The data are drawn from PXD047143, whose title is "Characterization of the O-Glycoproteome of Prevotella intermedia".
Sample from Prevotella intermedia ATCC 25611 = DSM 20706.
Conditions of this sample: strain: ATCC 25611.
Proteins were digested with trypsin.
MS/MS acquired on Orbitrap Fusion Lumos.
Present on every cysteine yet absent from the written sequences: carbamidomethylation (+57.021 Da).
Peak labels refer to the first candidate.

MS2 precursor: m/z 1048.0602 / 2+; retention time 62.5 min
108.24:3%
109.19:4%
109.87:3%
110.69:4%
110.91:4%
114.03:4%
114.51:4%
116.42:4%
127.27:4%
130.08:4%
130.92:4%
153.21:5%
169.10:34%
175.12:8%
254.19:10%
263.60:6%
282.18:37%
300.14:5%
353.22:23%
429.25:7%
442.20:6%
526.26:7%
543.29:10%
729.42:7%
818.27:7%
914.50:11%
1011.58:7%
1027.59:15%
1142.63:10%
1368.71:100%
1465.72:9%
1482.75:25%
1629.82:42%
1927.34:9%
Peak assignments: 175.12 (y1+) | 729.42 (y6+) | 914.50 (y8+) | 1027.59 (y9+) | 1368.71 (y12+) | 1482.75 (y13+) | 1629.82 (y14+) | 282.18 (b3+) | 353.22 (b4+) | 1465.72 (y13-NH3+) | 254.19 (a3+) | 169.10 (internal PA) | 429.25 (internal PAIF) | 543.29 (internal PAIFN)
Best candidate: ALPAIFNPEDLNALEQALR (probable); or APLAIFNPEDLNALEQALR (unlikely)
Mods: none; Elemental formula: C94H151N25O29; Calculated monoisotopic mass: 2094.1110 Da; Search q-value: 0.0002; Measured neutral mass: 2094.106 Da; Stretches of unproven order: A1-P3, P8-D10, N12-A13, L14-L18